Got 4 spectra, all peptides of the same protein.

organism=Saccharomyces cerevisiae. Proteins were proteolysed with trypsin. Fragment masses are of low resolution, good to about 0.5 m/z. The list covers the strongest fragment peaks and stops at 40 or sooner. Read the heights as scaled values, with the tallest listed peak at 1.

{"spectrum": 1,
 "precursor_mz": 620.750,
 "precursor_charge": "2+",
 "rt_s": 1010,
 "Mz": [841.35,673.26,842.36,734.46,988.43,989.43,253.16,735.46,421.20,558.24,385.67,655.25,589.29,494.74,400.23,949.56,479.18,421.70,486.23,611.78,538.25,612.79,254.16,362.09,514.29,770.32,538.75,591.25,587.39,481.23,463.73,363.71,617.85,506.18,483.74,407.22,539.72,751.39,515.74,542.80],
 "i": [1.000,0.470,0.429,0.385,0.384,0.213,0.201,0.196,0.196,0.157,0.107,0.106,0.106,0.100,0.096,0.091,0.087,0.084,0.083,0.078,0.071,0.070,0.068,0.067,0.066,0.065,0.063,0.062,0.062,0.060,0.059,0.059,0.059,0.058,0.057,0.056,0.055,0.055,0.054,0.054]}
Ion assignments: y2 +SF 253.16 | y3 +F 400.23 | b5 558.24 | b6 +D 673.26 | b7 +P 770.32 | b7^2+ 385.67 | b8 +A 841.35 | b8^2+ 421.20 | b9 +F 988.43 | b9^2+ 494.74 | b10^2+ +S 538.25 | b6-18 655.25 | p-18^2+ 611.78 | b8 iso1 842.36 | b9 iso1 989.43
Assignment: GHSEM[+15.9949]DPAFSF
Estimated probability: 99%
Other candidates: nothing close

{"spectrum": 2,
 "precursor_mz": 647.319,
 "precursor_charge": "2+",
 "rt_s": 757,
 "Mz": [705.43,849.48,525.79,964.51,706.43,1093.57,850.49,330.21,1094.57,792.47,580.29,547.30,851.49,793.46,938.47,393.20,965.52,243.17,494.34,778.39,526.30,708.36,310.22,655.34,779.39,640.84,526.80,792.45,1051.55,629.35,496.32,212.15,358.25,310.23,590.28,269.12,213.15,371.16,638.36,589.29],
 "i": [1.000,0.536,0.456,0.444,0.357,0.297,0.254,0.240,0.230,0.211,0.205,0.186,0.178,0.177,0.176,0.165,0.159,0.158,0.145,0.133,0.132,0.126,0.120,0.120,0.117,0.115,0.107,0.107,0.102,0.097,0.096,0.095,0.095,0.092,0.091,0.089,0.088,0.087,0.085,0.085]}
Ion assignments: y2 +YK 310.22 | y4 +AL 494.34 | y6 +PN 705.43 | y7 +S 792.47 | y8 +G 849.48 | y9 +D 964.51 | y10 +E 1093.57 | y10^2+ 547.30 | b3 +SLE 330.21 | b6 +DGS 589.29 | y5-18 590.28 | p-18^2+ 638.36 | y6 iso1 706.43 | y8 iso1 850.49 | y9 iso1 965.52 | y10 iso1 1094.57
Assignment: SLEDGSPNALYK
Estimated probability: 99%
Other candidates: nothing close

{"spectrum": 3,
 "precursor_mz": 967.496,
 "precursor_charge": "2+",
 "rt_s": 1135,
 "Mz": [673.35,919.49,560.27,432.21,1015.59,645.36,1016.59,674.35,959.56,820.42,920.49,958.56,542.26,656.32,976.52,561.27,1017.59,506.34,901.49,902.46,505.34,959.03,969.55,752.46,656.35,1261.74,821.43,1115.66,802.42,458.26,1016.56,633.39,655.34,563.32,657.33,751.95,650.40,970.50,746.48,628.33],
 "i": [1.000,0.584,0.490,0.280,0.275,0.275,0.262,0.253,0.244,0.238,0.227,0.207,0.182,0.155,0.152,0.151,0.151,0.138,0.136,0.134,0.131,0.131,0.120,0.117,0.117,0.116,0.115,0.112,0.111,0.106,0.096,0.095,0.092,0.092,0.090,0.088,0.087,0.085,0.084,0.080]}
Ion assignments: y5 505.34 | y6 +Q 633.39 | y7 +I 746.48 | y10 +GPD 1015.59 | y12 +FV 1261.74 | y14^2+ +QI 751.95 | b4 432.21 | b5 +Q 560.27 | b6 +I 673.35 | b7 +F 820.42 | b8 +V 919.49 | b9 +G 976.52 | b5-18 542.26 | b6-18 655.34 | b6-17 656.32 | b7-18 802.42 | b8-18 901.49 | a6 645.36 | b5 iso1 561.27 | b6 iso1 674.35 | b7 iso1 821.43 | b8 iso1 920.49 | y10 iso1 1016.56
Assignment: SQDTQIFVGPDIQSTIGK
Estimated probability: 99%
Other candidates: nothing close

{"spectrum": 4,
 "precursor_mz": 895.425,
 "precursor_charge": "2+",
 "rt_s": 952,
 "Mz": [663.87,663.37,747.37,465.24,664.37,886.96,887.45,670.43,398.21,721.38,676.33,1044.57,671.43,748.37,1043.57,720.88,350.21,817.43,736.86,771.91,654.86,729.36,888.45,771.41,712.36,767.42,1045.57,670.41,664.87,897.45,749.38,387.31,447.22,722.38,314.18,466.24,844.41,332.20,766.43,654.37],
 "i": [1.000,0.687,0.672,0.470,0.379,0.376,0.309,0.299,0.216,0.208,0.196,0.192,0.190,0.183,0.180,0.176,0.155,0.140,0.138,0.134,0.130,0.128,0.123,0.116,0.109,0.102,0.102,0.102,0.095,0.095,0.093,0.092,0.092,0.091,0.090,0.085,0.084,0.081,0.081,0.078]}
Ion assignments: y3 +VLR 387.31 | y6 +PAD 670.43 | y7 +M[+15.9949] 817.43 | y9 +PE 1043.57 | y12^2+ +PNA 663.37 | y13^2+ +D 720.88 | y14^2+ +T 771.41 | b3 +TFT 350.21 | b4 +D 465.24 | b6 +PN 676.33 | b7 +A 747.37 | b8 +P 844.41 | y12-18^2+ 654.37 | b3-18 332.20 | b4-18 447.22 | b7-18 729.36 | b4 iso1 466.24 | b7 iso1 748.37
Assignment: TFTDPNAPEM[+15.9949]PADVLR
Estimated probability: 99%
Other candidates: nothing close

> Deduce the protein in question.
Intermembrane lipid transfer protein VPS13 (VPS13, Q07878).